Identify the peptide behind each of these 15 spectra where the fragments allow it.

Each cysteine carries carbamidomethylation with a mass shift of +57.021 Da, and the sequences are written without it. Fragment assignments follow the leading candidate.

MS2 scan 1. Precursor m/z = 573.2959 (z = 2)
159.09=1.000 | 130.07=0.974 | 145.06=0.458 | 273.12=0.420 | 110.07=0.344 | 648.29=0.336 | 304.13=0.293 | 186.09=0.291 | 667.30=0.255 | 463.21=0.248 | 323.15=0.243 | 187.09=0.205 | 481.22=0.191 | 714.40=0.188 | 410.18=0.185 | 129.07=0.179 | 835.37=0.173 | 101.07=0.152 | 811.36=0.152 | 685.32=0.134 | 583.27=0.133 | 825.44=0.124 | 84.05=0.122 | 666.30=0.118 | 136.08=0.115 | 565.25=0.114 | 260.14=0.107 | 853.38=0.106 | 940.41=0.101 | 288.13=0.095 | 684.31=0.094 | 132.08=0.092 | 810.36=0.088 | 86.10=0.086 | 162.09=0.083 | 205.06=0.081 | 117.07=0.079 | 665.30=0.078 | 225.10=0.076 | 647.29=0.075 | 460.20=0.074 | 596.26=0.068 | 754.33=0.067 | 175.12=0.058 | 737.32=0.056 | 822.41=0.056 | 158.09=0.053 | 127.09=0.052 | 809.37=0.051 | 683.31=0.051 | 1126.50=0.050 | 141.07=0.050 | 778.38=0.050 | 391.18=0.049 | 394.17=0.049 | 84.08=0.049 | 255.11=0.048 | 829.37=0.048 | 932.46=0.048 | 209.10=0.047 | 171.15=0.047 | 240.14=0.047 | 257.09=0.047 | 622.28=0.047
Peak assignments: 391.18 is y3 | 714.40 is y6 | 205.06 is b2 | 304.13 is b3 | 825.44 is y7-17 | 141.07 is b2-64 | 240.14 is b3-64 | 84.05 is imm. E-18 | 84.08 is imm. K-17 | 86.10 is imm. L/I | 101.07 is imm. Q
Call: M[+15.9949]GVQPIIDEK (90%)
Modifications: oxidation on M1
Theoretical neutral mass: 1144.5798 Da

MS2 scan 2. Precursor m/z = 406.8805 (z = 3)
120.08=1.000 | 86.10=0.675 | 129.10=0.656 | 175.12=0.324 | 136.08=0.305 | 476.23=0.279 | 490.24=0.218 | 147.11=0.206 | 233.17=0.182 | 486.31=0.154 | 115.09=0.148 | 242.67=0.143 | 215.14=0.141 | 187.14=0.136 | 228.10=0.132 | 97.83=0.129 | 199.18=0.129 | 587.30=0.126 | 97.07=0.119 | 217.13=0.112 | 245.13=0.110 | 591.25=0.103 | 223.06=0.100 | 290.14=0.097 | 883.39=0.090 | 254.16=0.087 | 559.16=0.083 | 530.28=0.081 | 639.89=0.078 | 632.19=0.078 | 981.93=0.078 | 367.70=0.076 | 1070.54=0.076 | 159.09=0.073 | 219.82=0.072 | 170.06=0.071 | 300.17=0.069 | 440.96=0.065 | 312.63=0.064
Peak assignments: 175.12 is y1 | 290.14 is y2 | 476.23 is y3 | 591.25 is y4 | 486.31 is b4 | 86.10 is imm. L/I | 120.08 is imm. F | 159.09 is imm. W
Call: LKPFAADWDR (99%)
Modifications: none
Theoretical neutral mass: 1217.6193 Da

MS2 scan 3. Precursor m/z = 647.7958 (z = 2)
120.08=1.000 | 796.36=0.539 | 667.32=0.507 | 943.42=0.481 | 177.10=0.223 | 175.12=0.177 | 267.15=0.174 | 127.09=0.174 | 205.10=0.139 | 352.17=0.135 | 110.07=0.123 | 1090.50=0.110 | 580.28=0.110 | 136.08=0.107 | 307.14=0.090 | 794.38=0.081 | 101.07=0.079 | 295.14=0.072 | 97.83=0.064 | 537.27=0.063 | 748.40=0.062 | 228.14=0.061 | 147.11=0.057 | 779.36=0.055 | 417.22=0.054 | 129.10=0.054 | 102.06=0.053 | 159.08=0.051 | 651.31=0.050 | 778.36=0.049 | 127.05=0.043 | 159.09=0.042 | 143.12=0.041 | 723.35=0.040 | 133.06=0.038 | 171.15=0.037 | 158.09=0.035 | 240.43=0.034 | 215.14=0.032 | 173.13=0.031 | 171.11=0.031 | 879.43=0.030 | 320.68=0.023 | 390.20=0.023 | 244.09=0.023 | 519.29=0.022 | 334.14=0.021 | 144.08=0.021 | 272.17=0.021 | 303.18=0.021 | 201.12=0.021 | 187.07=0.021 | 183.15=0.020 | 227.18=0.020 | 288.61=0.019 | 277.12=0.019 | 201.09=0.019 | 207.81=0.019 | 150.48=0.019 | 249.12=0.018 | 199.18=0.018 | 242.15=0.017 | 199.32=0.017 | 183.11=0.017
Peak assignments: 175.12 is y1 | 303.18 is y2 | 417.22 is y3 | 580.28 is y4 | 667.32 is y5 | 796.36 is y6 | 943.42 is y7 | 1090.50 is y8 | 205.10 is b2 | 352.17 is b3 | 158.09 is y1-17 | 778.36 is y6-18 | 177.10 is a2 | 249.12 is FE-28 internal | 267.15 is FF-28 internal | 277.12 is FE internal | 295.14 is FF internal | 101.07 is imm. Q | 102.06 is imm. E | 120.08 is imm. F | 136.08 is imm. Y
Call: GFFFESYNQR (99%)
Modifications: none
Theoretical neutral mass: 1293.5778 Da

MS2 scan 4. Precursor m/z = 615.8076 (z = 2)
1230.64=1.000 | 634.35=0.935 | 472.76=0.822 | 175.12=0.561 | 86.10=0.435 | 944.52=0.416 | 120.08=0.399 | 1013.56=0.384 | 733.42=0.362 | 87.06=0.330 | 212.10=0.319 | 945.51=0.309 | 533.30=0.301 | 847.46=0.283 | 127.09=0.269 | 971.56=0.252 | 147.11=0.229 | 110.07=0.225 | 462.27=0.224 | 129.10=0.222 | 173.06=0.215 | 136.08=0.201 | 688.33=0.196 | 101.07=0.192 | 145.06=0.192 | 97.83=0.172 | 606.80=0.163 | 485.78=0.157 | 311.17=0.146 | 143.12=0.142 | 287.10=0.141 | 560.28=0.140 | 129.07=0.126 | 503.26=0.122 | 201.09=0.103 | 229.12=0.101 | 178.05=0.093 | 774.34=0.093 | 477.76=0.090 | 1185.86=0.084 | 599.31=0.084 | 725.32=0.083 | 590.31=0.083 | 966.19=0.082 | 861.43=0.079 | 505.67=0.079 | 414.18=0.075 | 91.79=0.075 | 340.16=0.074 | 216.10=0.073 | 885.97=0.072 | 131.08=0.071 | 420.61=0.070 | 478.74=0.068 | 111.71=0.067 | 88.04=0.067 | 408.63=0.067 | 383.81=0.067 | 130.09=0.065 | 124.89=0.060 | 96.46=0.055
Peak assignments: 175.12 is y1 | 462.27 is y4 | 533.30 is y5 | 634.35 is y6 | 733.42 is y7 | 847.46 is y8 | 944.52 is y9 | 472.76 is y9^2+ | 173.06 is b2 | 287.10 is b3 | 88.04 is a1 | 145.06 is a2 | 606.80 is parent-18^2+ | 311.17 is PNV internal | 87.06 is imm. N
Call: DGNPNVTASVTR (99%)
Modifications: none
Theoretical neutral mass: 1229.6000 Da

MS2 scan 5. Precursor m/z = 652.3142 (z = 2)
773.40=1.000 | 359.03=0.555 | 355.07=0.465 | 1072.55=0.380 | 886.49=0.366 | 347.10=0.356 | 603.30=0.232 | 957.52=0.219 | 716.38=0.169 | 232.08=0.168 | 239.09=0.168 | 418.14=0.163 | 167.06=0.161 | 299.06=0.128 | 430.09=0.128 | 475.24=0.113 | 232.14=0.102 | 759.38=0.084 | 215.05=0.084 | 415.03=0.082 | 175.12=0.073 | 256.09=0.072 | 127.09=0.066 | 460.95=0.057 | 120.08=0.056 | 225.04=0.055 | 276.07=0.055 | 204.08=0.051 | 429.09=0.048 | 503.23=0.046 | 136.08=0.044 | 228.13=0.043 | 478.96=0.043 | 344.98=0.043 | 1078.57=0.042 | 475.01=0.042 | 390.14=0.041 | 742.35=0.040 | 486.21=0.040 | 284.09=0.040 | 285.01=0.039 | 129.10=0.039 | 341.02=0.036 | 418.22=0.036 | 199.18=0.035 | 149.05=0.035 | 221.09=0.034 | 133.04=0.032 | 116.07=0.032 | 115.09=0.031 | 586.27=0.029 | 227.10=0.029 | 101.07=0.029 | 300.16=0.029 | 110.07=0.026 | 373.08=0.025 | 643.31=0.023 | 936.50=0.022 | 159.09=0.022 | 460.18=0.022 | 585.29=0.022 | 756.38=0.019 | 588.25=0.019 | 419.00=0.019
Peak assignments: 175.12 is y1 | 232.14 is y2 | 418.22 is y3 | 475.24 is y4 | 603.30 is y5 | 716.38 is y6 | 773.40 is y7 | 886.49 is y8 | 957.52 is y9 | 1072.55 is y10 | 232.08 is b2 | 347.10 is b3 | 418.14 is b4 | 588.25 is b6 | 586.27 is y5-17 | 756.38 is y7-17 | 204.08 is a2 | 390.14 is a4 | 643.31 is parent-18^2+ | 276.07 is CD internal | 300.16 is DAL internal | 460.18 is CDAL internal | 101.07 is imm. Q | 133.04 is imm. C(cam) | 159.09 is imm. W
Call: ACDALGIQGWGR (99%)
Modifications: only the fixed ones
Theoretical neutral mass: 1302.6139 Da

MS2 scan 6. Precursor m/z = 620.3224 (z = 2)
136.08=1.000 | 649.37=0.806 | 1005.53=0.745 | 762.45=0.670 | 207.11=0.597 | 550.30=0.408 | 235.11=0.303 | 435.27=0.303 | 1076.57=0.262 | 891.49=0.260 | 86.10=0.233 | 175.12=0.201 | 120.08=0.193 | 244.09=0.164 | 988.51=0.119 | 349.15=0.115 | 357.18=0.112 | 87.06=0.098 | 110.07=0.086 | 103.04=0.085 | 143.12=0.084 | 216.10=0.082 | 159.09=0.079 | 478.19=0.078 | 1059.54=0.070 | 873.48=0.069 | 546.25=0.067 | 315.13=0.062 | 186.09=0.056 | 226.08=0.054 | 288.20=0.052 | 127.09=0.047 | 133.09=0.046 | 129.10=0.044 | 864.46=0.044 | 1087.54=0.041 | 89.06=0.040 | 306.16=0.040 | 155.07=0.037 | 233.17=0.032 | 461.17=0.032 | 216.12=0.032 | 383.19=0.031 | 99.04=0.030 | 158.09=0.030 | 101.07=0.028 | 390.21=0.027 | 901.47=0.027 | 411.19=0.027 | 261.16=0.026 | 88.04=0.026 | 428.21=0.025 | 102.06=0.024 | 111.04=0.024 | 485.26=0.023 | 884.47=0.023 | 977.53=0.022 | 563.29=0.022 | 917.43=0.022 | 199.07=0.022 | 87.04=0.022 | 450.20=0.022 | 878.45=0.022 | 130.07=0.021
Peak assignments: 175.12 is y1 | 288.20 is y2 | 435.27 is y3 | 550.30 is y4 | 649.37 is y5 | 762.45 is y6 | 891.49 is y7 | 1005.53 is y8 | 1076.57 is y9 | 235.11 is b2 | 349.15 is b3 | 478.19 is b4 | 158.09 is y1-17 | 873.48 is y7-18 | 988.51 is y8-17 | 1059.54 is y9-17 | 461.17 is b4-17 | 207.11 is a2 | 450.20 is a4 | 186.09 is AN internal | 216.10 is NE-28 internal | 226.08 is NE-18 internal | 233.17 is FI-28 internal | 244.09 is NE internal | 261.16 is FI internal | 315.13 is ANE internal | 357.18 is NEL internal | 428.21 is ANEL internal | 86.10 is imm. L/I | 87.06 is imm. N | 88.04 is imm. D | 102.06 is imm. E | 120.08 is imm. F | 136.08 is imm. Y
Call: YANELVDFIR (99%)
Modifications: none
Theoretical neutral mass: 1238.6295 Da

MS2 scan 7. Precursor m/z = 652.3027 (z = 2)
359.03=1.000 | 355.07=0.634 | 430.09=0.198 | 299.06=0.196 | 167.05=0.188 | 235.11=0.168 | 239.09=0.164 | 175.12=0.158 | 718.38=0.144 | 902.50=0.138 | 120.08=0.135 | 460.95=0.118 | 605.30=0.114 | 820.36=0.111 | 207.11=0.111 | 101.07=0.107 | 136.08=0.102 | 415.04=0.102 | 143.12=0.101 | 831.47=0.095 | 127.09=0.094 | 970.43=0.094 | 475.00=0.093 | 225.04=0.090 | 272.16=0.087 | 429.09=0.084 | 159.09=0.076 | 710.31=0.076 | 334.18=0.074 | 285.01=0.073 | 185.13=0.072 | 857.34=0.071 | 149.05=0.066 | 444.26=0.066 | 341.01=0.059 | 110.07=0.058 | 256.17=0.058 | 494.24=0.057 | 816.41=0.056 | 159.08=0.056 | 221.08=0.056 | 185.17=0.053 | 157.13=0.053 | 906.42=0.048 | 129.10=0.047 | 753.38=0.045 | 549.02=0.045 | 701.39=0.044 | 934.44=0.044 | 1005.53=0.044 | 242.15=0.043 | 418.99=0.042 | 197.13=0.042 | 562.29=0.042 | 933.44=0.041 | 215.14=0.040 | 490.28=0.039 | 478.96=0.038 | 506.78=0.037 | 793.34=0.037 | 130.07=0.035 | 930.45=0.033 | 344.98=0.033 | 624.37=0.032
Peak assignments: 175.12 is y1 | 494.24 is y4 | 710.31 is y6 | 857.34 is y7 | 970.43 is y8 | 235.11 is b2 | 334.18 is b3 | 207.11 is a2 | 120.08 is imm. F
Call: SFVLM[+15.9949]TDGFDR (90%)
Modifications: oxidation on M5
Theoretical neutral mass: 1302.5914 Da

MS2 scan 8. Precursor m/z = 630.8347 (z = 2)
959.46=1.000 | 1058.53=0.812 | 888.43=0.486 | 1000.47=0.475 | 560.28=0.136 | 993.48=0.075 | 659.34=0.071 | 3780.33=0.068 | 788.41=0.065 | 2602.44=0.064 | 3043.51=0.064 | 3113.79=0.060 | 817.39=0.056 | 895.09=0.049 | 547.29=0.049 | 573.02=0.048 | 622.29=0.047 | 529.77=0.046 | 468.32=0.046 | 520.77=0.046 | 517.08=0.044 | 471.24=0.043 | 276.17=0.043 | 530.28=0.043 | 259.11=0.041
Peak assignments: 817.39 is b7 | 888.43 is b8 | 959.46 is b9 | 1058.53 is b10 | 529.77 is b10^2+ | 471.24 is b9-18^2+ | 520.77 is b10-18^2+
Call: KCLDQTAAAVLA (90%)
Modifications: only the fixed ones
Theoretical neutral mass: 1259.6544 Da

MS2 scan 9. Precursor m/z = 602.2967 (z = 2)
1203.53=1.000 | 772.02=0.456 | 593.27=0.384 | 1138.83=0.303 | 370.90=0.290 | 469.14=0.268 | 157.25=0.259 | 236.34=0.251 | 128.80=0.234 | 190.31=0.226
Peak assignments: 593.27 is b5
Call: TM[+15.9949]STRIM[+15.9949]GFK (60%)

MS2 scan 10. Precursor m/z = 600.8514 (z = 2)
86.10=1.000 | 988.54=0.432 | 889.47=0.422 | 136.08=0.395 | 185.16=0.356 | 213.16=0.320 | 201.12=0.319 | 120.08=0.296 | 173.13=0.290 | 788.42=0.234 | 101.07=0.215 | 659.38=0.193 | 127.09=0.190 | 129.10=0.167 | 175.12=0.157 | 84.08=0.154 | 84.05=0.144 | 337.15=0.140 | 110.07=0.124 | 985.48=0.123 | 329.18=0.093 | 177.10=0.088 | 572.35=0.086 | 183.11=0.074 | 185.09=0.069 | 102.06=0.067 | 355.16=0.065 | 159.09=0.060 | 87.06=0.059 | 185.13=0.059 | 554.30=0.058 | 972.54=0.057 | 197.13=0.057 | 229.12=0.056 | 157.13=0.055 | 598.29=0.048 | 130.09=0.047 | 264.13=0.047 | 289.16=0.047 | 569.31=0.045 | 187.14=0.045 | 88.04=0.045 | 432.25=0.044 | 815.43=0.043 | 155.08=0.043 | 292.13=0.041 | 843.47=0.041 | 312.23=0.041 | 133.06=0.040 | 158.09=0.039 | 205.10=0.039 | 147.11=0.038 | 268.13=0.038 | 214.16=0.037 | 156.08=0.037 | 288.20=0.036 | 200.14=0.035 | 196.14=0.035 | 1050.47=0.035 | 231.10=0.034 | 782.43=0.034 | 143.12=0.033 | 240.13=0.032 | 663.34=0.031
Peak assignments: 175.12 is y1 | 289.16 is y2 | 572.35 is y5 | 659.38 is y6 | 788.42 is y7 | 889.47 is y8 | 988.54 is y9 | 213.16 is b2 | 312.23 is b3 | 158.09 is y1-17 | 185.16 is a2 | 173.13 is VT-28 internal | 183.11 is VT-18 internal | 201.12 is VT internal | 231.10 is TE internal | 84.05 is imm. E-18 | 86.10 is imm. L/I | 87.06 is imm. N | 102.06 is imm. E
Call: LVVTESGILNR (99%)
Modifications: none
Theoretical neutral mass: 1199.6874 Da

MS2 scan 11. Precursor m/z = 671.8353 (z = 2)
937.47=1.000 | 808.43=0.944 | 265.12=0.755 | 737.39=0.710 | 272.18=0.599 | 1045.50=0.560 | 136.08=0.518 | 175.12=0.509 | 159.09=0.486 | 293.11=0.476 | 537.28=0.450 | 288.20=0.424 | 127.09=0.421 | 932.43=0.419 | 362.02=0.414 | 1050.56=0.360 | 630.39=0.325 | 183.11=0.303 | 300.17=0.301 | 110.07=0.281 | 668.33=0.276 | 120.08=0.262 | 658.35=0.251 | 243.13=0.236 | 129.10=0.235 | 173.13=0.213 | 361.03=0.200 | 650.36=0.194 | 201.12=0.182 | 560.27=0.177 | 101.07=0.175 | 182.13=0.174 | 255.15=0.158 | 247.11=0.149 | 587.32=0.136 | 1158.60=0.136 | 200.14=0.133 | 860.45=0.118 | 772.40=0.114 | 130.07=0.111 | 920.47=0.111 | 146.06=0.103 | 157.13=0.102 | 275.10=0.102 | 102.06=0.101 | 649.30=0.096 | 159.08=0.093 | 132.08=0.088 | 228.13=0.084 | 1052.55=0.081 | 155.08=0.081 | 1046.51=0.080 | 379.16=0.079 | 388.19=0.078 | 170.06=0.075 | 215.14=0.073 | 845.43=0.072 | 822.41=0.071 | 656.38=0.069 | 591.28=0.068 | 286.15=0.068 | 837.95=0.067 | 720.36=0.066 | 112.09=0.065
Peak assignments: 175.12 is y1 | 537.28 is y4 | 650.36 is y5 | 737.39 is y6 | 808.43 is y7 | 937.47 is y8 | 1050.56 is y9 | 293.11 is b2 | 286.15 is y2-17 | 275.10 is b2-18 | 388.19 is b3-18 | 102.06 is a1 | 265.12 is a2 | 173.13 is SL-28 internal | 183.11 is SL-18 internal | 201.12 is SL internal | 215.14 is LE-28 internal | 243.13 is LE internal | 101.07 is imm. Q | 112.09 is imm. R-17 | 120.08 is imm. F | 136.08 is imm. Y
Call: EYLEASLSFQR (99%)
Modifications: none
Theoretical neutral mass: 1341.6565 Da

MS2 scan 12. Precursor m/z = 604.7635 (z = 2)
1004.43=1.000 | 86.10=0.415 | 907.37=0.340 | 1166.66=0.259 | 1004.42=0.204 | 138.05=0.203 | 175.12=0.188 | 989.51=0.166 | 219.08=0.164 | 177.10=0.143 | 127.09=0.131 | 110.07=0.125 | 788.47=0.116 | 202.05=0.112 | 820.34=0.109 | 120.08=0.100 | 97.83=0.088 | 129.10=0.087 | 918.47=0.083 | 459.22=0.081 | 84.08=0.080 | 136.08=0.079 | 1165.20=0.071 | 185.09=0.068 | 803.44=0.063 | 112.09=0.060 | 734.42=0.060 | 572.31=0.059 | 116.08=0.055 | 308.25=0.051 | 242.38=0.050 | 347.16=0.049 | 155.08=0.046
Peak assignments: 175.12 is y1 | 820.34 is y7 | 907.37 is y8 | 1004.43 is y9 | 177.10 is a2 | 112.09 is imm. R-17 | 120.08 is imm. F
Call: GFPSDGEESQR (90%)
Modifications: none
Theoretical neutral mass: 1207.5105 Da

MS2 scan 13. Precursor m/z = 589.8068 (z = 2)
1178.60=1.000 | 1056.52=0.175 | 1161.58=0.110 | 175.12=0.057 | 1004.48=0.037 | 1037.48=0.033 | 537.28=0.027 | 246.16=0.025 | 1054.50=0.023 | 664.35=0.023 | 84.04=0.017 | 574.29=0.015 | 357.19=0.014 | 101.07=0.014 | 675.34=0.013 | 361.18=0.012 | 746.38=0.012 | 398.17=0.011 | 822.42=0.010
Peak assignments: 175.12 is y1 | 822.42 is y7 | 357.19 is b3 | 664.35 is b6 | 1004.48 is b9 | 1178.60 is parent | 84.04 is imm. E-18 | 101.07 is imm. Q
Call: RAEHAVPQDR (90%)
Modifications: none
Theoretical neutral mass: 1177.5952 Da

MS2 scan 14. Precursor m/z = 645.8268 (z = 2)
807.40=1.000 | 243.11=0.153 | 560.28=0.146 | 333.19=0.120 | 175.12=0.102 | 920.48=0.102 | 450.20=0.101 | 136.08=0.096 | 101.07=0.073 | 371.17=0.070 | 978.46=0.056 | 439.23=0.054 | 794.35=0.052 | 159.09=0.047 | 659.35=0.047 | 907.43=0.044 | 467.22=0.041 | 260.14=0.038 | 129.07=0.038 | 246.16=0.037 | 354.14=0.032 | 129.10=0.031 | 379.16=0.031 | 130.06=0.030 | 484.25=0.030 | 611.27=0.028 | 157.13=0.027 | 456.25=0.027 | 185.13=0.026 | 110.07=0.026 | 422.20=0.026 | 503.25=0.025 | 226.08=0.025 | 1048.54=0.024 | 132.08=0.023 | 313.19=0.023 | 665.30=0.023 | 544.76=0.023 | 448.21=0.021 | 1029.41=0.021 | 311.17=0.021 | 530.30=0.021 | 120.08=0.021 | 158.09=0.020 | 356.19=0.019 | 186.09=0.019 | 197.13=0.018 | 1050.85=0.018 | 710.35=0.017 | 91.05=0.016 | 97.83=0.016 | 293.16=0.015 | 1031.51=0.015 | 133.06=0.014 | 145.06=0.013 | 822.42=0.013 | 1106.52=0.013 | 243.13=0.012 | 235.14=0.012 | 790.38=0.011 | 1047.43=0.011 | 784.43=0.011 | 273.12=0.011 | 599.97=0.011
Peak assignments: 175.12 is y1 | 333.19 is y3 | 448.21 is y4 | 611.27 is y5 | 710.35 is y6 | 807.40 is y7 | 920.48 is y8 | 1048.54 is y9 | 129.07 is b2 | 243.11 is b3 | 371.17 is b4 | 484.25 is b5 | 158.09 is y1-17 | 1031.51 is y9-17 | 226.08 is b3-17 | 354.14 is b4-17 | 467.22 is b5-17 | 101.07 is a2 | 456.25 is a5 | 186.09 is AN internal | 197.13 is PV internal | 356.19 is NQL internal | 136.08 is imm. Y
Call: GANQLPVYDGTR (99%)
Modifications: none
Theoretical neutral mass: 1289.6364 Da

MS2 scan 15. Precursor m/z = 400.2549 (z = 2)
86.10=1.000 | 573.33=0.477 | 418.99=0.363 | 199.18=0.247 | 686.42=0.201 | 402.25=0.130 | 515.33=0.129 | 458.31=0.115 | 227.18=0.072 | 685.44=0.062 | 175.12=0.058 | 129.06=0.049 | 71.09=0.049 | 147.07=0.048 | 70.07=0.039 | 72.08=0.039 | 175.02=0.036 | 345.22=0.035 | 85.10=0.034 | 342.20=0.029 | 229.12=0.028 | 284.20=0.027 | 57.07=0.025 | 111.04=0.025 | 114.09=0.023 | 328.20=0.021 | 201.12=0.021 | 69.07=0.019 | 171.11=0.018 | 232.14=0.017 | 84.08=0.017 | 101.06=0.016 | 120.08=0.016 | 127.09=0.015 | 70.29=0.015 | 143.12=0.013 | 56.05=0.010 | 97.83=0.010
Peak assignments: 175.12 is y1 | 232.14 is y2 | 345.22 is y3 | 458.31 is y4 | 573.33 is y5 | 686.42 is y6 | 227.18 is b2 | 342.20 is b3 | 328.20 is y3-17 | 199.18 is a2 | 143.12 is LG-28 internal | 171.11 is LG internal | 201.12 is LD-28 internal | 229.12 is LD internal | 284.20 is LLG internal | 86.10 is imm. L/I
Call: ILDLLGR (35%) or LLDIIGR (30%) or LLDLIGR (30%)
The I/L forms fit the peaks equally well.

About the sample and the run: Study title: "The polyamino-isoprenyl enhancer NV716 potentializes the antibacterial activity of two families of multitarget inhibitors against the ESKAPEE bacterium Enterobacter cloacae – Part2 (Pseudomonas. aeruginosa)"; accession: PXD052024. Taxon: Pseudomonas aeruginosa BWHPSA046. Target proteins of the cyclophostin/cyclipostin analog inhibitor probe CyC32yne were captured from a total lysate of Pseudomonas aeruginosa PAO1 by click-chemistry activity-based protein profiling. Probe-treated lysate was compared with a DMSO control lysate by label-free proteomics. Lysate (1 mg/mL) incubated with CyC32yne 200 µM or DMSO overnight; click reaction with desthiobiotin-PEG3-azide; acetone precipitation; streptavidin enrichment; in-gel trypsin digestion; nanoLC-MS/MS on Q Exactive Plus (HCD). Digestion enzyme: trypsin. Instrument for these spectra: Q Exactive Plus. These are deconvoluted peaks, so an ion of higher charge, the precursor included, can appear at its 1+ m/z.